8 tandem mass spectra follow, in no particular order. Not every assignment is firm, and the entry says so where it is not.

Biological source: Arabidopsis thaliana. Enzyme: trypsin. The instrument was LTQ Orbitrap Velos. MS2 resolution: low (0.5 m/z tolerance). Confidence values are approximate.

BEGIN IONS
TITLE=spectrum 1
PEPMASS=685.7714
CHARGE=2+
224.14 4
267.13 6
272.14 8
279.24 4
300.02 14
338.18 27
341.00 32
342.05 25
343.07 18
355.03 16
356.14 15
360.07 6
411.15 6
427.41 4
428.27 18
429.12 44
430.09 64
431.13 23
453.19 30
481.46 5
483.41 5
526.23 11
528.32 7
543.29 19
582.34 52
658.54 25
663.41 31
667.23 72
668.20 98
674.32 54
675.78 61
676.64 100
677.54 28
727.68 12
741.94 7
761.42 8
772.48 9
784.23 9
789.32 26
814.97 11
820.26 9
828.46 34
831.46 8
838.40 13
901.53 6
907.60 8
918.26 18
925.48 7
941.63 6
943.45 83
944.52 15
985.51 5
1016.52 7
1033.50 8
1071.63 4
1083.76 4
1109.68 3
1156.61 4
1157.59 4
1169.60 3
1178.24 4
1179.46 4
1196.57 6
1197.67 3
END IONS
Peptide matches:
* [Formyl]-DGEVNMDEFMR [70%]
Annotation:
m/z 411.15: b4-H2O
m/z 429.12: b4
m/z 453.19: y3
m/z 526.23: b5-NH3
m/z 543.29: b5
m/z 582.34: y4
m/z 674.32: b6
m/z 676.64: prec-H2O(2+)
m/z 761.42: a7
m/z 789.32: b7
m/z 828.46: y6
m/z 901.53: b8-NH3
m/z 918.26: b8
m/z 925.48: y7-NH3
m/z 1179.46: b10-NH3
m/z 1196.57: b10
m/z 1197.67: b10 M+1

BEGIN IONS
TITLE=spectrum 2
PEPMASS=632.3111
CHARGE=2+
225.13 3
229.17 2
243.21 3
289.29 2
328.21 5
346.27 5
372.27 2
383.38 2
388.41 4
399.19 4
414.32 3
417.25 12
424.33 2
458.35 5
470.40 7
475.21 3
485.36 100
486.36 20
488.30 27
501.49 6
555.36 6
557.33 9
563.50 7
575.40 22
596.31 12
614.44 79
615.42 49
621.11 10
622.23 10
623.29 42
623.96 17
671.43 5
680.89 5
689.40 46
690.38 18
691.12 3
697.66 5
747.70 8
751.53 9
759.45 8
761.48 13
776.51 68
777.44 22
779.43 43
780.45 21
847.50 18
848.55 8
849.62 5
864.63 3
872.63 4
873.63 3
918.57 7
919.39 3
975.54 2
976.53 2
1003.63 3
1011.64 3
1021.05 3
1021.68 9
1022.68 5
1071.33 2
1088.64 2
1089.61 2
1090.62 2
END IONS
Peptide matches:
* [Acetyl]-M[Oxidation]VQASWTLNR [40%]
* [Acetyl]-M[Oxidation]VAQSWTLNR [35%]
Annotation (best match):
m/z 399.19: b3-H2O
m/z 417.25: b3
m/z 424.33: y7(2+)
m/z 470.40: b4-H2O
m/z 485.36: y4-H2O
m/z 488.30: b4
m/z 557.33: b5-H2O
m/z 575.40: b5
m/z 623.29: prec-H2O(2+)
m/z 671.43: y5-H2O
m/z 689.40: y5
m/z 690.38: y5 M+1
m/z 759.45: y6-NH3
m/z 761.48: b6
m/z 776.51: y6
m/z 777.44: y6 M+1
m/z 847.50: y7
m/z 848.55: y7 M+1
m/z 1089.61: b9

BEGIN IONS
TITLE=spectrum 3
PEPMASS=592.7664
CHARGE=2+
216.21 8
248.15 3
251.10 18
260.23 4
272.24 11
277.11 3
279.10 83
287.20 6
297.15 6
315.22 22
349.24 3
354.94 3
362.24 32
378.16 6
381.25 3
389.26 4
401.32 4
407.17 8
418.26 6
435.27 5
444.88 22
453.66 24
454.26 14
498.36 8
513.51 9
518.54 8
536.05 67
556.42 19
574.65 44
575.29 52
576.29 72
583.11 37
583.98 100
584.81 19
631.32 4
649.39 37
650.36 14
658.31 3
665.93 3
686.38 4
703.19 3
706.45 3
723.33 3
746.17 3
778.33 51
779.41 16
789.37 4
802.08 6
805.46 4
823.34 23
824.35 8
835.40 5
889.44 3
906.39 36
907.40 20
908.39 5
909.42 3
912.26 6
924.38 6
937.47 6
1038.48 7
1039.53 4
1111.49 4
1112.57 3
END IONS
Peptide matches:
* [Formyl]-MTQEAFSNTK [80%]
* MT[Formyl]QEAFSNTK [5%]
Annotation (best match):
m/z 248.15: y2
m/z 362.24: y3
m/z 389.26: b3
m/z 513.51: y9(2+)
m/z 583.98: prec-H2O(2+)
m/z 805.46: b7-H2O
m/z 823.34: b7
m/z 824.35: b7 M+1
m/z 924.38: y8
m/z 937.47: b8
m/z 1038.48: b9
m/z 1039.53: b9 M+1

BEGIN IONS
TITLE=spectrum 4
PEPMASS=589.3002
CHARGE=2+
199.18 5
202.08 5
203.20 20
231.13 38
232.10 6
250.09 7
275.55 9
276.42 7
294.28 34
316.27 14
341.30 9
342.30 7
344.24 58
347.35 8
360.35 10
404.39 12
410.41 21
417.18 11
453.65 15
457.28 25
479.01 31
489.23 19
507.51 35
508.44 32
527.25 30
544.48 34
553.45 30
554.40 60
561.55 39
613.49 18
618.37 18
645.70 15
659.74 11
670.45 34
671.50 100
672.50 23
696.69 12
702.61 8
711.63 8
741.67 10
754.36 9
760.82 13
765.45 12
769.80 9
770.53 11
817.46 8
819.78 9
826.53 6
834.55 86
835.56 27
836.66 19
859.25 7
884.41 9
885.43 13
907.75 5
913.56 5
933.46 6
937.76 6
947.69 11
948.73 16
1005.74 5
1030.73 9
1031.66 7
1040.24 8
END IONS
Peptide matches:
* [Delta:H(2)C(2)]-FGLYYVDFK [90%]
Share of listed intensity explained: 44%
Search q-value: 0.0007
Annotation:
m/z 203.20: a2
m/z 231.13: b2
m/z 294.28: y2
m/z 316.27: a3
m/z 344.24: b3
m/z 507.51: b4
m/z 508.44: y4
m/z 670.45: b5
m/z 671.50: y5
m/z 672.50: y5 M+1
m/z 817.46: y6-NH3
m/z 834.55: y6
m/z 835.56: y6 M+1
m/z 884.41: b7
m/z 947.69: y7

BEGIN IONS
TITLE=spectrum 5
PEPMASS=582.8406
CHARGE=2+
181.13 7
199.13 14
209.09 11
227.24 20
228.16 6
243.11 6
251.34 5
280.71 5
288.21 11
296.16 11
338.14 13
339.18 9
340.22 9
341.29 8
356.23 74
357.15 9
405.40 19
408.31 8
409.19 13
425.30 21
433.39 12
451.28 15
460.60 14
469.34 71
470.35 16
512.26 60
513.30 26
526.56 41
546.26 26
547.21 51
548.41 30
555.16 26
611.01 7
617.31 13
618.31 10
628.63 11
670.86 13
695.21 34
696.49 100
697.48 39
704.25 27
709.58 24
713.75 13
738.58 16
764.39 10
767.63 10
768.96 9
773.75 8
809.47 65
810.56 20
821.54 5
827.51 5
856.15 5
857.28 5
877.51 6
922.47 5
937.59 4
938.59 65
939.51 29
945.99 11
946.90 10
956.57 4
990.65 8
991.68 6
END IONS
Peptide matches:
* [Acetyl]-ALELIASHLR [60%]
Annotation:
m/z 199.13: a2
m/z 209.09: b2-H2O
m/z 227.24: b2
m/z 288.21: y2
m/z 338.14: b3-H2O
m/z 356.23: b3
m/z 357.15: b3 M+1
m/z 405.40: y7(2+)
m/z 408.31: y3-NH3
m/z 425.30: y3
m/z 451.28: b4-H2O
m/z 469.34: b4
m/z 470.35: b4 M+1
m/z 512.26: y4
m/z 513.30: y4 M+1
m/z 526.56: y9(2+)
m/z 696.49: y6
m/z 697.48: y6 M+1
m/z 809.47: y7
m/z 810.56: y7 M+1
m/z 877.51: b8
m/z 938.59: y8
m/z 939.51: y8 M+1
m/z 990.65: b9
m/z 991.68: b9 M+1

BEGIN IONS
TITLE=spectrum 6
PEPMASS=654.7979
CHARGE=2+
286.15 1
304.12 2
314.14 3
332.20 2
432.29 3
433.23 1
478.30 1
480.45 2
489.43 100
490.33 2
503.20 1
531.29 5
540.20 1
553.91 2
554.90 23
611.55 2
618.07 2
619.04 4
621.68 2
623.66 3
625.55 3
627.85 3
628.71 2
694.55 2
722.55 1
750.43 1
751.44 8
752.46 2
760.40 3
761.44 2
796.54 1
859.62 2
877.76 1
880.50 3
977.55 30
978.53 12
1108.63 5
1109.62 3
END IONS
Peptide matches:
* [Acetyl]-SAMPEGYVQER [70%]
Annotation:
m/z 314.14: b3-H2O
m/z 332.20: b3
m/z 432.29: y3
m/z 433.23: y3 M+1
m/z 480.45: y8-H2O(2+)
m/z 489.43: y8(2+)
m/z 531.29: y4
m/z 554.90: y9(2+)
m/z 751.44: y6
m/z 752.46: y6 M+1
m/z 760.40: b7-H2O
m/z 761.44: b7-H2O M+1
m/z 880.50: y7
m/z 977.55: y8
m/z 978.53: y8 M+1
m/z 1108.63: y9
m/z 1109.62: y9 M+1

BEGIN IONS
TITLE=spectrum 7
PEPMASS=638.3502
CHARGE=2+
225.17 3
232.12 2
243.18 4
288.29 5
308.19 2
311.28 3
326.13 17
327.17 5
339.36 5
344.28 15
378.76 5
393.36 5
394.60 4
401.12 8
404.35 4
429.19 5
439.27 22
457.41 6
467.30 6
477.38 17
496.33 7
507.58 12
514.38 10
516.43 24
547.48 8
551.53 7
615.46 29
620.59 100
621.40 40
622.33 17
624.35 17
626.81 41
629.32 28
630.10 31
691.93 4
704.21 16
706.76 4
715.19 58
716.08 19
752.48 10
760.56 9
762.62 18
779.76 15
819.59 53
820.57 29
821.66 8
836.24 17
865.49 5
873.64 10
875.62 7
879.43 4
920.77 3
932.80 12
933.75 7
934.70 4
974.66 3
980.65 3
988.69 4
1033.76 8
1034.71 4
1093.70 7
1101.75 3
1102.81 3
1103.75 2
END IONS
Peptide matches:
* [Delta:H(2)C(2)]-ESTLGFVDLLR [80%]
Annotation:
m/z 225.17: b2-H2O
m/z 243.18: b2
m/z 288.29: y2
m/z 326.13: b3-H2O
m/z 344.28: b3
m/z 439.27: b4-H2O
m/z 457.41: b4
m/z 496.33: b5-H2O
m/z 514.38: b5
m/z 516.43: y4
m/z 615.46: y5
m/z 629.32: prec-H2O(2+)
m/z 760.56: b7
m/z 762.62: y6
m/z 819.59: y7
m/z 820.57: y7 M+1
m/z 875.62: b8
m/z 932.80: y8
m/z 933.75: y8 M+1
m/z 988.69: b9
m/z 1033.76: y9
m/z 1034.71: y9 M+1
m/z 1101.75: b10

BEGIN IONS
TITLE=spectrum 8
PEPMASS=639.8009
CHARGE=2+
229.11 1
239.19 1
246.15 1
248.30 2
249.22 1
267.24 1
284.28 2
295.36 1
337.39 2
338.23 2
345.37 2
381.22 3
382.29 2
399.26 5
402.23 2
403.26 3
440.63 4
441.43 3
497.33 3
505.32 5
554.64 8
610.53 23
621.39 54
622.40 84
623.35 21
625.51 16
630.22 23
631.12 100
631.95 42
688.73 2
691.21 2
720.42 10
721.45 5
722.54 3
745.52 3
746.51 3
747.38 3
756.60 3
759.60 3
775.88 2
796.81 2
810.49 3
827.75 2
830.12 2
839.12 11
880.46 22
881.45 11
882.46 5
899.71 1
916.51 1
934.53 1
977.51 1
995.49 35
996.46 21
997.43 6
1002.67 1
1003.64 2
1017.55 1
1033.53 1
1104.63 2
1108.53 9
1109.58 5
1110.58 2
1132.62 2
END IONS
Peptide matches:
* [Acetyl]-KIDC[Carbamidomethyl]GSAC[Carbamidomethyl]VAR [90%]
Share of listed intensity explained: 40%
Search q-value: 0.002
Annotation:
m/z 267.24: b2-NH3
m/z 284.28: b2
m/z 381.22: b3-H2O
m/z 399.26: b3
m/z 505.32: y4
m/z 554.64: y10(2+)
m/z 631.12: prec-H2O(2+)
m/z 720.42: y7
m/z 721.45: y7 M+1
m/z 880.46: y8
m/z 881.45: y8 M+1
m/z 995.49: y9
m/z 996.46: y9 M+1
m/z 1033.53: b9
m/z 1108.53: y10
m/z 1109.58: y10 M+1